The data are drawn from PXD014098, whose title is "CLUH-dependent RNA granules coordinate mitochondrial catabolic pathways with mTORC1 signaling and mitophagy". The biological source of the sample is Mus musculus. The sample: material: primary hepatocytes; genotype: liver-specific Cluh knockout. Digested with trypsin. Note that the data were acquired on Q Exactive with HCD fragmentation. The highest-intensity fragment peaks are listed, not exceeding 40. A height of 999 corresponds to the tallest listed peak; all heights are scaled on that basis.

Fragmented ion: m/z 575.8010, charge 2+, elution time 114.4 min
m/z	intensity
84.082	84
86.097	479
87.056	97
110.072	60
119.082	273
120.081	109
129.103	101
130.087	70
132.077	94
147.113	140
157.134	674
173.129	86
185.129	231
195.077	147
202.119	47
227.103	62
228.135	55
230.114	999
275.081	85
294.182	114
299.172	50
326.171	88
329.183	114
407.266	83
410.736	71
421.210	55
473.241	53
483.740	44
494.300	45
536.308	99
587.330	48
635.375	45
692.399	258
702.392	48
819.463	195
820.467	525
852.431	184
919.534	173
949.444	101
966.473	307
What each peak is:
m/z 84.082: immonium K-NH3
m/z 86.097: immonium L/I
m/z 87.056: immonium N
m/z 120.081: immonium F
m/z 129.103: y1-H2O
m/z 130.087: y1-NH3
m/z 147.113: y1
m/z 157.134: a2
m/z 185.129: b2
m/z 228.135: internal-LN
m/z 275.081: internal-NC(+57.02)
m/z 294.182: y2
m/z 299.172: b3
m/z 407.266: y3
m/z 483.740: y8^2+
m/z 536.308: y4
m/z 635.375: y5
m/z 692.399: y6
m/z 852.431: y7
m/z 949.444: y8-NH3
m/z 966.473: y8
Potential peptides:
* ALNC(+57.02)GVELFK: almost certain, 99%
Elemental formula: C51H83N13O15S | Precursor error: +1.9 ppm | Share of listed intensity explained: 52% | Bonds covered: 8 of 9 | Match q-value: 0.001 | Protein match: Carbamoyl-phosphate synthase [ammonia], mitochondrial (Cps1, Q8C196) | Position in protein: 513-522 | Peptide ends: one end was not made by the enzyme | Stretches of unproven order: A1-L2